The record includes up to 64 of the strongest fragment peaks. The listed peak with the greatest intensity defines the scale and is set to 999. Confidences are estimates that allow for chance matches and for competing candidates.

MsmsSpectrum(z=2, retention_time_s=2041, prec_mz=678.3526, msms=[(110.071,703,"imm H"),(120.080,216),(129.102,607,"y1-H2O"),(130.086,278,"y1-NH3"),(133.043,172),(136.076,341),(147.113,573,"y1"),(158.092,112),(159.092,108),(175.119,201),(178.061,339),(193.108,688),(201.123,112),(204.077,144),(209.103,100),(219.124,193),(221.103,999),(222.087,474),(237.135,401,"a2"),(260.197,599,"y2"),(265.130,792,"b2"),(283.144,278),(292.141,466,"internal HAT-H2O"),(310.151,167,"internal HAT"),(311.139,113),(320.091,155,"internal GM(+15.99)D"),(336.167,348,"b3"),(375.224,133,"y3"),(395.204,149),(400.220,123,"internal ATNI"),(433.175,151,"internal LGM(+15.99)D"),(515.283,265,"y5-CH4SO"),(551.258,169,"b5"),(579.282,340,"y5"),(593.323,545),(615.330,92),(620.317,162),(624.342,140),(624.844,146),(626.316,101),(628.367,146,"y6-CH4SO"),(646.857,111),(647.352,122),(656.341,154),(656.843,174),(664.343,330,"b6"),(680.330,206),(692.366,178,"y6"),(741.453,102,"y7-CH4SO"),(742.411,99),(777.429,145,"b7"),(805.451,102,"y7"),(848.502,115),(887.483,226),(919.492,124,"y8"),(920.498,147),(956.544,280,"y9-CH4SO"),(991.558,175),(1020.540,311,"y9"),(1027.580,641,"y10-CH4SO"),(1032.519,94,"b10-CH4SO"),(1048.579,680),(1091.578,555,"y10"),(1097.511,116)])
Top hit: (+26.02)-THATNILGM(+15.99)DIK
Conf.: 0.75
Precursor neutral mass: 1354.691 Da

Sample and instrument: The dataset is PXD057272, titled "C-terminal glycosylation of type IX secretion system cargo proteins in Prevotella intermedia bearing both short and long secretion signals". Sample: Prevotella intermedia ATCC 25611 = DSM 20706. The sample: strain: ATCC 25611; medium: brain-heart infusion and tryptic soy broth with hemin, vitamin K and cysteine; time: 24 h growth. Protease used: trypsin. The measurements were made on Orbitrap Fusion Lumos.